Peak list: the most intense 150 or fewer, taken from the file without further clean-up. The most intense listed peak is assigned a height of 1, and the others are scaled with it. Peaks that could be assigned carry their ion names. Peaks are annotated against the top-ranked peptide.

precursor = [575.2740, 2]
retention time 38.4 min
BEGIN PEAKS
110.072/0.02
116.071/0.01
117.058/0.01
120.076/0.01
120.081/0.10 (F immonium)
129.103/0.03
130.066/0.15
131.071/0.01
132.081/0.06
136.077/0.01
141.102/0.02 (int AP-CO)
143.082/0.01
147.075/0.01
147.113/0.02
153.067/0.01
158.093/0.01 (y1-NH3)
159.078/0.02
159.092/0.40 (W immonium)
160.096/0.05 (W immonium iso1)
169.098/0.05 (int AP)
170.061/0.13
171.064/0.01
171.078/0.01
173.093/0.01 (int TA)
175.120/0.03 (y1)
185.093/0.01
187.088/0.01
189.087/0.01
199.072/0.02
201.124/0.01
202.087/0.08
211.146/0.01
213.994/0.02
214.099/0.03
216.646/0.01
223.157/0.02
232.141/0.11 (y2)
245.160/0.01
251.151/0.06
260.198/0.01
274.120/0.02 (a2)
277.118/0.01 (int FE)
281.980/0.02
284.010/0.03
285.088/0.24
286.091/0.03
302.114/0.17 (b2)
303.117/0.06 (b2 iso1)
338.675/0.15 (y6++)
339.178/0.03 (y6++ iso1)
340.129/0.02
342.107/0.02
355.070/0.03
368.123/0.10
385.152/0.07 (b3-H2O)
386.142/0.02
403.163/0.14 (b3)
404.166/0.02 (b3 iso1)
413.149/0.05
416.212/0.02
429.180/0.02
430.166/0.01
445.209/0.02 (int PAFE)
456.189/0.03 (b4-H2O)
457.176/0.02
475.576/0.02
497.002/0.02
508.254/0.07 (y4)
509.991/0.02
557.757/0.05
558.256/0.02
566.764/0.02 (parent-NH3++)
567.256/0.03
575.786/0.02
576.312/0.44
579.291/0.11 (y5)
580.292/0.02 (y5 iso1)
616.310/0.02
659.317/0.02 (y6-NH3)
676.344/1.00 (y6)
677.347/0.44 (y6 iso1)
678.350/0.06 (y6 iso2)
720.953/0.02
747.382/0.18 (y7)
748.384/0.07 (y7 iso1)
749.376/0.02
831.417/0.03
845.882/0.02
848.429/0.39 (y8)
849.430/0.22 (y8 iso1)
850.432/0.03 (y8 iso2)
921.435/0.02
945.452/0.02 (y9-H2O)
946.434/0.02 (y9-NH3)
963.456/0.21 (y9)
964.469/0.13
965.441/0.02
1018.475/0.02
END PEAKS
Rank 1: WDTAPAFEGR
How sure: 99%
Modifications: none; Theoretical neutral mass: 1148.5251 Da; Share of listed intensity explained: 65%; Bond coverage: 8 of 9; Neutral mass: 1148.533 Da; Order taken from the database: F7-E8

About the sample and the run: The sample was prepared from Homo sapiens. Fragment ions were generated by HCD.